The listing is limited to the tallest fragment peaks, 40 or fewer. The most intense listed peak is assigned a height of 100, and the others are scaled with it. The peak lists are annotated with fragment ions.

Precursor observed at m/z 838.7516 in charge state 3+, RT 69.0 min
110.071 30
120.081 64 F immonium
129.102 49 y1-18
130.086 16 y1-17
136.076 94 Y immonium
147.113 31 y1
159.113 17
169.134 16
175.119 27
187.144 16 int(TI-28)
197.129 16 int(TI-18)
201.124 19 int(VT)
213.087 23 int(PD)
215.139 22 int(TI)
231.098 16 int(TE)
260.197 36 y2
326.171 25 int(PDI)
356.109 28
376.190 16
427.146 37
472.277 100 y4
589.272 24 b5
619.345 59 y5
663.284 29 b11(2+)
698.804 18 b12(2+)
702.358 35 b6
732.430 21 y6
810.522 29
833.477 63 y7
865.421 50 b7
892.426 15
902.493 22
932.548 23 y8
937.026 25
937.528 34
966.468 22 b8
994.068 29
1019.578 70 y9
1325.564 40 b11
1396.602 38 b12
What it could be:
1. YGRPDIYTEDDAVSVTIFPDLK | almost certain
Formula: C114H172N26O38 | Calculated mass: 2513.2326 Da | Precursor error: +0.2 ppm | Intensity explained: 76% | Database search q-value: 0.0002 | Order taken from the database: Y1-D5, E9-D11, P19-D20

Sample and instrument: The protein sample was treated with trypsin for digestion. Acquired on Orbitrap Exploris 480 with HCD.